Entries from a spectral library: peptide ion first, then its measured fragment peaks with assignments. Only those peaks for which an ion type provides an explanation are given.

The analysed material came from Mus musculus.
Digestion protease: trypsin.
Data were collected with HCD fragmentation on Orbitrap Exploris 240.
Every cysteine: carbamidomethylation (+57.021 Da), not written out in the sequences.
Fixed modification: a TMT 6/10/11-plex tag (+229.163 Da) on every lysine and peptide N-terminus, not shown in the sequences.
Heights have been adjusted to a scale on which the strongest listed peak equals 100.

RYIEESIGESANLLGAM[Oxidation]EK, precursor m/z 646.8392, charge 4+
159.074 9 internal-SA
230.166 39 intact tag
294.677 12 y3-CH4SO^2
326.676 8 y3^2
376.270 56 y1
487.301 11 y2-H2O
504.264 19 b6^2
505.310 43 y2
560.806 18 b7^2
588.347 30 y3-CH4SO
589.315 25 b8^2
639.838 14 y10^2
652.346 15 y3
653.835 67 b9^2
659.382 14 y4-CH4SO
688.344 61 b10-H2O^2
697.350 77 b10^2
716.401 84 y5-CH4SO
723.861 17 b11-H2O^2
724.363 19 b11-H2O^2 isotope
732.867 40 b11^2
780.399 36 y5
780.886 10 b12-H2O^2
789.888 100 b12^2
829.483 10 y6-CH4SO
846.429 13 b13^2
1007.523 8 b6
1120.600 9 b7
1306.665 8 b9
1578.770 9 b12
Posterior probability: 0.99